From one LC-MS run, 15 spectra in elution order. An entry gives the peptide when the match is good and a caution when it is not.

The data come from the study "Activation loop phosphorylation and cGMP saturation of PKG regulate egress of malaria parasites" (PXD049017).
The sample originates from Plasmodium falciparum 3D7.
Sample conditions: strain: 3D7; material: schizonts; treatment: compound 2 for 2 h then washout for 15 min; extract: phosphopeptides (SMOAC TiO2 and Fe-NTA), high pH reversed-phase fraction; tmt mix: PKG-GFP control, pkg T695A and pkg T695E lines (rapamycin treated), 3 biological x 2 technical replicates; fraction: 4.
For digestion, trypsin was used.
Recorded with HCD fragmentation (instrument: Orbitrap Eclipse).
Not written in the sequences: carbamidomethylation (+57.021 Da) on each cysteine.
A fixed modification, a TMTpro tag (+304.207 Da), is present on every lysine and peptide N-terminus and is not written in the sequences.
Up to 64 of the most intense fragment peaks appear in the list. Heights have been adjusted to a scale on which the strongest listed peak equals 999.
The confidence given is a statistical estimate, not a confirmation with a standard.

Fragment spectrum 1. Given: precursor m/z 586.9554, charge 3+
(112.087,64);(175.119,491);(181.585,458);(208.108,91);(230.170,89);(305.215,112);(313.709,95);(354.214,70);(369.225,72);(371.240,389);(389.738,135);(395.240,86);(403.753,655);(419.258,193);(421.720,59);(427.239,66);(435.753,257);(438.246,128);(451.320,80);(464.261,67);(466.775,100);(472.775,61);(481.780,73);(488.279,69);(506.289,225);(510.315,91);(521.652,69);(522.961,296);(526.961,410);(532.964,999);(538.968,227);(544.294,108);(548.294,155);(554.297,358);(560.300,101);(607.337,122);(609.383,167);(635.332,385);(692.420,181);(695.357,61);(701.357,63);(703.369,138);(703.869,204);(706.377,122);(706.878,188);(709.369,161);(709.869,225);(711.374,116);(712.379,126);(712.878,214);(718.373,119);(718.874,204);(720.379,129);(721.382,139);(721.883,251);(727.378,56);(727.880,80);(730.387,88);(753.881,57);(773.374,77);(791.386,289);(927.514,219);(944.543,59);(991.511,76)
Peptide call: NSESS[Phospho]PM[Oxidation]VRPVR
Probability: 0.85
Other contenders: NSES[Phospho]SPM[Oxidation]VRPVR, probability 0.10
Localization is not certain.
PTMs: phosphorylation on S5 and oxidation on M7
Matched intensity: 36%
Order taken from the database: S4-S5, P6-M7, V8-R9, P10-V11
Identified fragments, taking the likeliest candidate: 175.119 = y1+, 371.240 = y3+, 313.709 = y5++, 435.753 = y7++, 419.258 = b1+, 506.289 = b2+, 635.332 = b3+, 354.214 = y3-NH3+, 510.315 = y4-NH3+, 609.383 = y5-NH3+, 403.753 = y7-CH4SO++, 427.239 = y7-NH3++, 488.279 = b2-H2O+, 791.386 = b5-H3PO4+, 607.337 = a3+, 554.297 = parent-H3PO4+++, 112.087 = imm(R-NH3), 305.215 = whole tag

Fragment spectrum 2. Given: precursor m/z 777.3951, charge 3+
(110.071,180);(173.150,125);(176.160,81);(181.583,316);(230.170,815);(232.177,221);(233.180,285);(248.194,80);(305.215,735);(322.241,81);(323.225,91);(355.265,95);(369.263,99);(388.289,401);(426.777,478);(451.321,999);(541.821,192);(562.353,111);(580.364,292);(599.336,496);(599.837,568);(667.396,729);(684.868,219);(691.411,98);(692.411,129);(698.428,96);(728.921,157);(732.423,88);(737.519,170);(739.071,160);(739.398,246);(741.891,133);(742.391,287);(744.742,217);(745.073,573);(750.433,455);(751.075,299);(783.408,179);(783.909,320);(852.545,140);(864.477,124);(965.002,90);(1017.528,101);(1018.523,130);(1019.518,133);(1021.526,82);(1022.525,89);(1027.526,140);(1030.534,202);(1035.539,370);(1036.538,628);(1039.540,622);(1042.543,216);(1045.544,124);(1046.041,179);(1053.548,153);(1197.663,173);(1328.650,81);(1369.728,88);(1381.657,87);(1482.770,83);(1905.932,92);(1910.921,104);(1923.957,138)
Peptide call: KDTEDGNNT[Phospho]SEK
Probability: 0.98
Other contenders: nothing close
PTMs: phosphorylation on T9
Matched intensity: 46%
Order taken from the database: T3-E4, G6-N7
Identified fragments: 451.321 = y1+, 580.364 = y2+, 667.396 = y3+, 737.519 = b1+, 369.263 = b1++, 852.545 = b2+, 426.777 = b2++, 541.821 = b4++, 1197.663 = b5+, 599.336 = b5++, 684.868 = b7++, 1482.770 = b8+, 741.891 = b8++, 562.353 = y2-H2O+, 750.433 = y4-H3PO4+, 864.477 = y5-H3PO4+, 1035.539 = y7-H3PO4+, 783.408 = b9-H3PO4++, 744.742 = parent-H3PO4+++, 305.215 = whole tag, 599.837 = b5++ isotope, 783.909 = b9-H3PO4++ isotope

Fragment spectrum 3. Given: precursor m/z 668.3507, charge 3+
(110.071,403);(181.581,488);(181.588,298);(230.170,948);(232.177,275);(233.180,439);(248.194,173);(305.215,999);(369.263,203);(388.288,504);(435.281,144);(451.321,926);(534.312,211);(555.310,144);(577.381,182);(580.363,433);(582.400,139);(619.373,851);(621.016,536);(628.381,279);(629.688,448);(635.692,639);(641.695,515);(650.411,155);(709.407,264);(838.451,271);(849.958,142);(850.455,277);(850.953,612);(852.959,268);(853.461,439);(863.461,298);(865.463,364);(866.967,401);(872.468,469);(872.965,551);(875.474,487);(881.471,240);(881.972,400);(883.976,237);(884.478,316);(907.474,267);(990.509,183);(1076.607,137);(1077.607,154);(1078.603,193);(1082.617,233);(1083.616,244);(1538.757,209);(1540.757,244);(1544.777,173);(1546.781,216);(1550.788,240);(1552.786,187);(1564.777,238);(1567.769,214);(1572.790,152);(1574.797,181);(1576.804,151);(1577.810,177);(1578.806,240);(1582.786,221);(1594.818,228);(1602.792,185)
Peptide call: KCTS[Phospho]EEEK
Probability: 0.90
Other contenders: KCT[Phospho]SEEEK, probability 0.05
Localization is not certain.
PTMs: phosphorylation on S4
Matched intensity: 20%
Order taken from the database: C2-S4
Identified fragments, taking the likeliest candidate: 451.321 = y1+, 580.363 = y2+, 709.407 = y3+, 838.451 = y4+, 369.263 = b1++, 907.474 = y5-H3PO4+, 534.312 = b4-H3PO4++, 635.692 = parent-H3PO4+++, 305.215 = whole tag

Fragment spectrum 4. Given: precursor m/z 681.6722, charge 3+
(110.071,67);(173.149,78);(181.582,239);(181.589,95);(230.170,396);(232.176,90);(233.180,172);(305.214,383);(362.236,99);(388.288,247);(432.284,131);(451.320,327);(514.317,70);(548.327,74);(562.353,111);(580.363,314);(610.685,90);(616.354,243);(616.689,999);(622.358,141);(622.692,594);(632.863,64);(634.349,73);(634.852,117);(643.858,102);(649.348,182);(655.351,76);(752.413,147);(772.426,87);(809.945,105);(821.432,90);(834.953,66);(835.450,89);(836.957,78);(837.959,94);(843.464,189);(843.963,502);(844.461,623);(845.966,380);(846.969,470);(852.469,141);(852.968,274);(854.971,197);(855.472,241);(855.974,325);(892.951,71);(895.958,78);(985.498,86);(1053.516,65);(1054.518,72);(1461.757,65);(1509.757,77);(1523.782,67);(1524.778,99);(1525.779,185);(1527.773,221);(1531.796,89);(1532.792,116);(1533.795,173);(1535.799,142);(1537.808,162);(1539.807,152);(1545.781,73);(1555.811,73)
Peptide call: GKS[Phospho]YS[Phospho]GDEK
Probability: 0.65
Other contenders: GKS[Phospho]Y[Phospho]SGDEK, probability 0.20
Localization is not certain.
Identified fragments, taking the likeliest candidate: 451.320 = y1+, 580.363 = y2+, 752.413 = y4+, 362.236 = b1+, 562.353 = y2-H2O+, 821.432 = y5-H3PO4+, 432.284 = b3-H3PO4++, 305.214 = whole tag

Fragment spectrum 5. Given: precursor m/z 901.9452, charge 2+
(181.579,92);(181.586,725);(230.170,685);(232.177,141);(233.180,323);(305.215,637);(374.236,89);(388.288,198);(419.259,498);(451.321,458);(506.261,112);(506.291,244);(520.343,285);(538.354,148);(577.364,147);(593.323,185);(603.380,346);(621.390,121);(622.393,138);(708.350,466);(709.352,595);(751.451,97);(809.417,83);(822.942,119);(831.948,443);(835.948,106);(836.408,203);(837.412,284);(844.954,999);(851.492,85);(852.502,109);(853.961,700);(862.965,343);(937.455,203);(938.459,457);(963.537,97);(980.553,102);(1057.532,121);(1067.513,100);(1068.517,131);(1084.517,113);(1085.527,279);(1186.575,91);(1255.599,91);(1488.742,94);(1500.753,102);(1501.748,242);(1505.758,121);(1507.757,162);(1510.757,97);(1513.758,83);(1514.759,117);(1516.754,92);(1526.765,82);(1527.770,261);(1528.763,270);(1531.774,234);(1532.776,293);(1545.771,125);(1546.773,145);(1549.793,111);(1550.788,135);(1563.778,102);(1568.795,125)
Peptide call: NSSDQTFT[Phospho]SK
Probability: 0.70
Other contenders: NSSDQTFTS[Phospho]K, probability 0.30
Localization is not certain.
Identified fragments, taking the likeliest candidate: 451.321 = y1+, 538.354 = y2+, 419.259 = b1+, 506.291 = b2+, 593.323 = b3+, 708.350 = b4+, 836.408 = b5+, 937.455 = b6+, 1084.517 = b7+, 520.343 = y2-H2O+, 621.390 = y3-H3PO4+, 305.215 = whole tag

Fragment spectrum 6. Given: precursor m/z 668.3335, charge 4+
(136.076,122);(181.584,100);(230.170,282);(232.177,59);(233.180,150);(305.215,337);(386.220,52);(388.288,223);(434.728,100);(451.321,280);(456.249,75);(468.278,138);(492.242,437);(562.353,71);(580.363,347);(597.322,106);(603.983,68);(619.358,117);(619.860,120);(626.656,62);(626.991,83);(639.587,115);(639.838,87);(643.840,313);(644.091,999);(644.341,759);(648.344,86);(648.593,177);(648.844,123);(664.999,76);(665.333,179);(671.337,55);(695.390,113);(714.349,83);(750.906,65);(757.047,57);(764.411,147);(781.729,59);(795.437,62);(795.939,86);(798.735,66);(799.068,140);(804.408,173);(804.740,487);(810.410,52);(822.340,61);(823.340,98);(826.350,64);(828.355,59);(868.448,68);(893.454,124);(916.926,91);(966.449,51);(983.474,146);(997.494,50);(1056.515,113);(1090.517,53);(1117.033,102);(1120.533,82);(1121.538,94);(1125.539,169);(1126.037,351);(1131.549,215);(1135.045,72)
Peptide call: YERDDTKYES[Phospho]DEK
Probability: 0.99
Other contenders: nothing close
PTMs: phosphorylation on S10
Matched intensity: 32%
Order taken from the database: R3-D4, T6-S10
Identified fragments: 451.321 = y1+, 580.363 = y2+, 695.390 = y3+, 468.278 = b1+, 597.322 = b2+, 868.448 = b4+, 434.728 = b4++, 983.474 = b5+, 492.242 = b5++, 562.353 = y2-H2O+, 764.411 = y4-H3PO4+, 893.454 = y5-H3PO4+, 1056.515 = y6-H3PO4+, 795.437 = y8-H3PO4++, 966.449 = b5-NH3+, 643.840 = parent-H3PO4++++, 136.076 = imm(Y), 305.215 = whole tag, 795.939 = y8-H3PO4++ isotope

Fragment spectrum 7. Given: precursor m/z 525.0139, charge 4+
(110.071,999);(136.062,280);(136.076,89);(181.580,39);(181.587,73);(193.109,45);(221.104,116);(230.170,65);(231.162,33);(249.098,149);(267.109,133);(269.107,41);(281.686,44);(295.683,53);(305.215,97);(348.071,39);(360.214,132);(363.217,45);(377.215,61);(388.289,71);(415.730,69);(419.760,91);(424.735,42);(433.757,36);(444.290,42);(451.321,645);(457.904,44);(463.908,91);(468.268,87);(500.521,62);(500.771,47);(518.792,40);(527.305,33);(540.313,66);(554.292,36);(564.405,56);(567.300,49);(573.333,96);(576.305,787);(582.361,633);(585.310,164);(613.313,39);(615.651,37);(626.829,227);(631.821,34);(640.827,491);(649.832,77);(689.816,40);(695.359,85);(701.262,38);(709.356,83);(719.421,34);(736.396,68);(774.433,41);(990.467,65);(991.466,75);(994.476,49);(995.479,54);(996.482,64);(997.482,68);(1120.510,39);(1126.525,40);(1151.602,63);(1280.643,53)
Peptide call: REYIS[Phospho]TDEHMK
Probability: 0.95
Other contenders: nothing close
PTMs: phosphorylation on S5
Matched intensity: 67%
Order taken from the database: S5-D7
Identified fragments: 451.321 = y1+, 582.361 = y2+, 719.421 = y3+, 360.214 = y3++, 424.735 = y4++, 231.162 = b1++, 295.683 = b2++, 377.215 = b3++, 433.757 = b4++, 689.816 = b8++, 415.730 = y4-H2O++, 573.333 = b2-NH3+, 736.396 = b3-NH3+, 468.268 = b5-H3PO4++, 518.792 = b6-H3PO4++, 1151.602 = b7-H3PO4+, 576.305 = b7-H3PO4++, 1280.643 = b8-H3PO4+, 640.827 = b8-H3PO4++, 709.356 = b9-H3PO4++, 500.521 = parent-H3PO4++++, 249.098 = int. EH-H2O, 267.109 = int. EH, 269.107 = int. HM, 110.071 = imm(H), 136.076 = imm(Y), 305.215 = whole tag, 500.771 = parent-H3PO4++++ isotope

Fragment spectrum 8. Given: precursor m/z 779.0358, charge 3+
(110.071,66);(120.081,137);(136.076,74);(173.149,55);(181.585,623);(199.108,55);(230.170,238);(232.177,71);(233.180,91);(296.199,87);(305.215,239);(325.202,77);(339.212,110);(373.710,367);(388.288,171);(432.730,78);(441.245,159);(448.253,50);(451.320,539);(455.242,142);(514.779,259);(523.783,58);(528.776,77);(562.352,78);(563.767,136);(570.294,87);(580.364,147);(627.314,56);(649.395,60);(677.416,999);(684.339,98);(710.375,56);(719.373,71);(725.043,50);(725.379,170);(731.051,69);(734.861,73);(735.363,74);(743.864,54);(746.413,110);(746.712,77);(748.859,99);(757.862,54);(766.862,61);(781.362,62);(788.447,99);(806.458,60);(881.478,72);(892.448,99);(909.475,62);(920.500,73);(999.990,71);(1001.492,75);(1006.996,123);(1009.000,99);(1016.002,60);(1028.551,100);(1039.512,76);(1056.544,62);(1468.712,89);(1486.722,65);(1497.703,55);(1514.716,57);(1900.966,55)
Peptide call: SRES[Phospho]YFM[Oxidation]NNEPEK
Probability: 0.90
Other contenders: S[Phospho]RESYFM[Oxidation]NNEPEK, probability 0.05
Localization is not certain.
PTMs: phosphorylation on S4 and oxidation on M7
Matched intensity: 43%
Order taken from the database: S1-N8
Identified fragments, taking the likeliest candidate: 451.320 = y1+, 580.364 = y2+, 677.416 = y3+, 339.212 = y3++, 806.458 = y4+, 920.500 = y5+, 562.352 = y2-H2O+, 788.447 = y4-H2O+, 746.413 = b4-H3PO4+, 373.710 = b4-H3PO4++, 909.475 = b5-H3PO4+, 455.242 = b5-H3PO4++, 1056.544 = b6-H3PO4+, 528.776 = b6-H3PO4++, 649.395 = a3+, 120.081 = imm(F), 136.076 = imm(Y), 305.215 = whole tag

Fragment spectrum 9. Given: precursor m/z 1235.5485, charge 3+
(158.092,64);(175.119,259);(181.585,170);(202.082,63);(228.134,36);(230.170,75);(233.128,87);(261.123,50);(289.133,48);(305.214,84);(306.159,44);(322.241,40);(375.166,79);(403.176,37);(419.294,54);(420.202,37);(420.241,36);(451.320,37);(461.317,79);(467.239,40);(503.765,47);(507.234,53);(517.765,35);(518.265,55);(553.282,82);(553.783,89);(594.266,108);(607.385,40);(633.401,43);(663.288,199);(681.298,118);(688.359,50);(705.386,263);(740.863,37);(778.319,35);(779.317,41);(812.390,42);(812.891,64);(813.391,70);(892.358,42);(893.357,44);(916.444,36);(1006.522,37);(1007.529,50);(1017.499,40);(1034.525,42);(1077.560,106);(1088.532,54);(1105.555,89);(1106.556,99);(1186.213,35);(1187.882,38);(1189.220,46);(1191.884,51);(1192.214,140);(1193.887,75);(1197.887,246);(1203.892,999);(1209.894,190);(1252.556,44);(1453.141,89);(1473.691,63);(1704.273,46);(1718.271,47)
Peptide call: REDNNTAPYNSGVNLSSSSNFRNDS[Phospho]SSNMR
Probability: 0.55
Other contenders: REDNNTAPYNSGVNLSSSS[Phospho]NFRNDSSSNMR, probability 0.05; REDNNTAPYNSGVNLSS[Phospho]SSNFRNDSSSNMR, probability 0.05; REDNNTAPYNSGVNLSSS[Phospho]SNFRNDSSSNMR, probability 0.05
Localization is not certain.
Identified fragments, taking the likeliest candidate: 175.119 = y1+, 306.159 = y2+, 420.202 = y3+, 507.234 = y4+, 594.266 = y5+, 461.317 = b1+, 705.386 = b3+, 467.239 = b5++, 1034.525 = b6+, 517.765 = b6++, 1105.555 = b7+, 553.282 = b7++, 812.390 = b12++, 158.092 = y1-NH3+, 289.133 = y2-NH3+, 403.176 = y3-NH3+, 663.288 = y6-H3PO4+, 778.319 = y7-H3PO4+, 892.358 = y8-H3PO4+, 688.359 = b3-NH3+, 916.444 = b5-NH3+, 1017.499 = b6-NH3+, 1088.532 = b7-NH3+, 1006.522 = a6+, 1077.560 = a7+, 375.166 = int. PYN, 305.214 = whole tag, 553.783 = b7++ isotope, 812.891 = b12++ isotope, 813.391 = b12++ 2nd isotope, 893.357 = y8-H3PO4+ isotope, 1106.556 = b7+ isotope

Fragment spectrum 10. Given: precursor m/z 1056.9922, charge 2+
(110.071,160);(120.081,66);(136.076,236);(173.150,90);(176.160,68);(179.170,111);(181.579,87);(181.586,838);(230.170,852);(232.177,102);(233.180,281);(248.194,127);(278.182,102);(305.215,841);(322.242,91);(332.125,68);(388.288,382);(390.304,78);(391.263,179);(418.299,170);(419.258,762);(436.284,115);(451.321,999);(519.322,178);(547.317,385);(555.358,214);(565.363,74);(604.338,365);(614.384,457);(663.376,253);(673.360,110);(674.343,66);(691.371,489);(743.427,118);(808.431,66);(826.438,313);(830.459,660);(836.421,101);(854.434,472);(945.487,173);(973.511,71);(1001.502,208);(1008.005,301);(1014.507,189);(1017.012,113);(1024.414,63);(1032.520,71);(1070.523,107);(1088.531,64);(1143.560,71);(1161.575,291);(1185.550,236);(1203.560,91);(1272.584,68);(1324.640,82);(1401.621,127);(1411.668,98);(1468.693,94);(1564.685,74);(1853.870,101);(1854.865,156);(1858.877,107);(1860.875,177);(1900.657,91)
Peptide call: NQGSYFS[Phospho]DSEYK
Probability: 0.98
Other contenders: nothing close
PTMs: phosphorylation on S7
Matched intensity: 64%
Order taken from the database: none
Identified fragments: 451.321 = y1+, 614.384 = y2+, 743.427 = y3+, 830.459 = y4+, 945.487 = y5+, 419.258 = b1+, 547.317 = b2+, 604.338 = b3+, 691.371 = b4+, 854.434 = b5+, 1001.502 = b6+, 1014.507 = y6-H3PO4+, 1161.575 = y7-H3PO4+, 1324.640 = y8-H3PO4+, 1411.668 = y9-H3PO4+, 1468.693 = y10-H3PO4+, 673.360 = b4-H2O+, 674.343 = b4-NH3+, 836.421 = b5-H2O+, 1070.523 = b7-H3PO4+, 1185.550 = b8-H3PO4+, 1272.584 = b9-H3PO4+, 1401.621 = b10-H3PO4+, 1564.685 = b11-H3PO4+, 391.263 = a1+, 519.322 = a2+, 663.376 = a4+, 826.438 = a5+, 973.511 = a6+, 1008.005 = parent-H3PO4++, 120.081 = imm(F), 136.076 = imm(Y), 305.215 = whole tag

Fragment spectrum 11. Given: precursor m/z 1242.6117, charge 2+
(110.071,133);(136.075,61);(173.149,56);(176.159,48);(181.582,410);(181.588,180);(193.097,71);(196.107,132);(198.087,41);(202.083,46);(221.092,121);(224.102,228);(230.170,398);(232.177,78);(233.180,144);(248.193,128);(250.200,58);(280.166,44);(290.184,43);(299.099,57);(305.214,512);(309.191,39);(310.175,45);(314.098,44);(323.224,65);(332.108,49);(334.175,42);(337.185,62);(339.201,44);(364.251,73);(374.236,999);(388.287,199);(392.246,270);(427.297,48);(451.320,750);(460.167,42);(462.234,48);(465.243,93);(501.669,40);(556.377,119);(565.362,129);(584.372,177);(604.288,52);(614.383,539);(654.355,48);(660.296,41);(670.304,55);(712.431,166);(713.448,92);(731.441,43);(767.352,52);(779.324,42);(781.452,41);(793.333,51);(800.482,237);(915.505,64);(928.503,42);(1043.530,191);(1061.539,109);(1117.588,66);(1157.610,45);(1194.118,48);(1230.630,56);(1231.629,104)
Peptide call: S[Phospho]PLQSEDINSNDSVYK
Probability: 0.99
Other contenders: nothing close
PTMs: phosphorylation on S1
Matched intensity: 37%
Order taken from the database: S1-I8, N9-N11
Identified fragments: 451.320 = y1+, 614.383 = y2+, 713.448 = y3+, 800.482 = y4+, 915.505 = y5+, 1230.630 = y8+, 584.372 = b3-H3PO4+, 712.431 = b4-H3PO4+, 928.503 = b6-H3PO4+, 1043.530 = b7-H3PO4+, 654.355 = a3+, 314.098 = int. SED-H2O, 332.108 = int. SED, 339.201 = int. PLQ, 460.167 = int. QSED, 670.304 = int. PLQSED, 136.075 = imm(Y), 305.214 = whole tag

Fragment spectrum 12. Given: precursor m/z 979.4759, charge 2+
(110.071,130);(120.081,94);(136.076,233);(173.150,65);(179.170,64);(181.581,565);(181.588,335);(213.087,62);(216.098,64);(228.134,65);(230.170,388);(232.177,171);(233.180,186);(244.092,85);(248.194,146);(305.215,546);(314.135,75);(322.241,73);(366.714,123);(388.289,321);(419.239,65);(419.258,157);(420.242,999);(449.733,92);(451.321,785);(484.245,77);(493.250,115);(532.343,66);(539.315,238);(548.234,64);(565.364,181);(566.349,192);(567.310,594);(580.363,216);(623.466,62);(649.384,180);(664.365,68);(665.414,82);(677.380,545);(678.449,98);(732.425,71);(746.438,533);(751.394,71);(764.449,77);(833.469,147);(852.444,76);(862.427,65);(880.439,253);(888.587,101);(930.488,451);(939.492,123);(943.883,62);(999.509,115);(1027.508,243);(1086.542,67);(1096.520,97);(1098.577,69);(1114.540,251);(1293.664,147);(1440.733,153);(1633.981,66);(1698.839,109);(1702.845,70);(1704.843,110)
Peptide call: DFPSEFSPS[Phospho]EK
Probability: 0.98
Other contenders: nothing close
PTMs: phosphorylation on S9
Matched intensity: 54%
Order taken from the database: P8-S9
Identified fragments: 451.321 = y1+, 580.363 = y2+, 420.242 = b1+, 567.310 = b2+, 664.365 = b3+, 751.394 = b4+, 880.439 = b5+, 1027.508 = b6+, 1114.540 = b7+, 649.384 = y3-H3PO4+, 746.438 = y4-H3PO4+, 833.469 = y5-H3PO4+, 1293.664 = y9-H3PO4+, 1440.733 = y10-H3PO4+, 862.427 = b5-H2O+, 1096.520 = b7-H2O+, 539.315 = a2+, 852.444 = a5+, 999.509 = a6+, 1086.542 = a7+, 930.488 = parent-H3PO4++, 314.135 = int. PSE, 548.234 = int. PSEFS, 120.081 = imm(F), 305.215 = whole tag

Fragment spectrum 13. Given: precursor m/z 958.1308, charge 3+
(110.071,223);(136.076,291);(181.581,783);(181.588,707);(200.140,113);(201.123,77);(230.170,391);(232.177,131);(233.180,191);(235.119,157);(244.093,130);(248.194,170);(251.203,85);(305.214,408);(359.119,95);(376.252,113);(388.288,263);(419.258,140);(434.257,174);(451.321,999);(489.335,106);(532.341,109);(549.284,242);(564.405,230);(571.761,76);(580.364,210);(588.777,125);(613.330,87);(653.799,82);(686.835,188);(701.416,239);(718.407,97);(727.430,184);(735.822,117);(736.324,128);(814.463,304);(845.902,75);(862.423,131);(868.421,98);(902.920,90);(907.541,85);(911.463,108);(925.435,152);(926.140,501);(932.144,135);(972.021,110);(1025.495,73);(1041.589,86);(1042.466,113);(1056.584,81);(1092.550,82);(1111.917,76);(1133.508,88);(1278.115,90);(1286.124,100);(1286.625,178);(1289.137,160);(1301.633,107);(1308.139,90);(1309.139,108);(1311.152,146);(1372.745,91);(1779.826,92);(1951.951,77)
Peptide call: EDTS[Phospho]DRADEVSLENLSFEK
Probability: 0.50
Other contenders: EDT[Phospho]SDRADEVSLENLSFEK, probability 0.40
Localization is not certain.
Identified fragments, taking the likeliest candidate: 451.321 = y1+, 580.364 = y2+, 727.430 = y3+, 814.463 = y4+, 1041.589 = y6+, 434.257 = b1+, 549.284 = b2+, 588.777 = b8-H3PO4++, 305.214 = whole tag

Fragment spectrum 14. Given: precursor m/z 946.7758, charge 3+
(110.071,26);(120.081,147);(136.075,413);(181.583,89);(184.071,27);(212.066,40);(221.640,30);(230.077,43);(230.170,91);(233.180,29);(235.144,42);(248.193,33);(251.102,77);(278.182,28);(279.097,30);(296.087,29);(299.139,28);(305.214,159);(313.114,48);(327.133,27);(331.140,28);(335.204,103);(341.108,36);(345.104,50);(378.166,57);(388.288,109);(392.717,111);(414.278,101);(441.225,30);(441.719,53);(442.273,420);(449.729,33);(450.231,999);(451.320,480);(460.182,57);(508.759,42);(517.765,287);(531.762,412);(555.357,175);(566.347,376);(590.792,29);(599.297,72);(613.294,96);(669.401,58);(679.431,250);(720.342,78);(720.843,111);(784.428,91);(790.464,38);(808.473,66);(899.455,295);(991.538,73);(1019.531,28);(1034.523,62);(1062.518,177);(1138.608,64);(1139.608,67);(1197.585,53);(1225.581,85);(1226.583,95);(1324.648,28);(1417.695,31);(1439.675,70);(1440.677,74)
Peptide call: HINDDYYVDYFS[Phospho]NELDK
Probability: 0.95
Other contenders: nothing close
PTMs: phosphorylation on S12
Matched intensity: 84%
Order taken from the database: Y10-N13
Identified fragments: 451.320 = y1+, 566.347 = y2+, 679.431 = y3+, 808.473 = y4+, 442.273 = b1+, 221.640 = b1++, 555.357 = b2+, 278.182 = b2++, 669.401 = b3+, 335.204 = b3++, 784.428 = b4+, 392.717 = b4++, 899.455 = b5+, 450.231 = b5++, 1062.518 = b6+, 531.762 = b6++, 1225.581 = b7+, 613.294 = b7++, 1324.648 = b8+, 1439.675 = b9+, 720.342 = b9++, 790.464 = y4-H2O+, 991.538 = y6-H3PO4+, 1138.608 = y7-H3PO4+, 441.225 = b5-H2O++, 441.719 = b5-NH3++, 414.278 = a1+, 1034.523 = a6+, 1197.585 = a7+, 230.077 = int. ND, 251.102 = int. DY-CO, 279.097 = int. DY, 299.139 = int. YY-CO, 327.133 = int. YY, 345.104 = int. NDD, 378.166 = int. YVD, 110.071 = imm(H), 120.081 = imm(F), 136.075 = imm(Y), 305.214 = whole tag, 720.843 = b9++ isotope, 1139.608 = y7-H3PO4+ isotope, 1226.583 = b7+ isotope, 1440.677 = b9+ isotope

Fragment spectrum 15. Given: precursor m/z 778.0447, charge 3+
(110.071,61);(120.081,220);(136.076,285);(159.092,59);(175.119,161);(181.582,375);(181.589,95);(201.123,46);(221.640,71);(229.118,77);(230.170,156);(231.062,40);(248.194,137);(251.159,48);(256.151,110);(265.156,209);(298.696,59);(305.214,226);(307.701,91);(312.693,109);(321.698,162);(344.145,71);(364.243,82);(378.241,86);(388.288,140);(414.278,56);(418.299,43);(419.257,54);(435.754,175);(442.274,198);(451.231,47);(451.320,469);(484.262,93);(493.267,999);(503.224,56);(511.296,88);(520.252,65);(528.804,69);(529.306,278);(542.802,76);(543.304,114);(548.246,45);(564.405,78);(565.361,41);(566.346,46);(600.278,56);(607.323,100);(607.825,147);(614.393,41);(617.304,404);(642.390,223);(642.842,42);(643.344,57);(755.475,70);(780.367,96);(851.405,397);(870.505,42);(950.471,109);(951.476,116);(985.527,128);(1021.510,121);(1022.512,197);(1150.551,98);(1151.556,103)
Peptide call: HSLIDDVEAVAYPS[Phospho]FER
Probability: 0.99
Other contenders: nothing close
PTMs: phosphorylation on S14
Matched intensity: 72%
Order taken from the database: V10-S14, F15-E16
Identified fragments: 175.119 = y1+, 451.231 = y3+, 442.274 = b1+, 221.640 = b1++, 529.306 = b2+, 265.156 = b2++, 642.390 = b3+, 321.698 = b3++, 755.475 = b4+, 378.241 = b4++, 870.505 = b5+, 435.754 = b5++, 985.527 = b6+, 493.267 = b6++, 542.802 = b7++, 607.323 = b8++, 642.842 = b9++, 520.252 = y4-H3PO4+, 617.304 = y5-H3PO4+, 780.367 = y6-H3PO4+, 851.405 = y7-H3PO4+, 950.471 = y8-H3PO4+, 1021.510 = y9-H3PO4+, 1150.551 = y10-H3PO4+, 511.296 = b2-H2O+, 256.151 = b2-H2O++, 312.693 = b3-H2O++, 484.262 = b6-H2O++, 414.278 = a1+, 614.393 = a3+, 201.123 = int. SL, 229.118 = int. ID, 231.062 = int. DD, 344.145 = int. IDD, 110.071 = imm(H), 120.081 = imm(F), 136.076 = imm(Y), 305.214 = whole tag, 607.825 = b8++ isotope, 643.344 = b9++ isotope, 951.476 = y8-H3PO4+ isotope, 1151.556 = y10-H3PO4+ isotope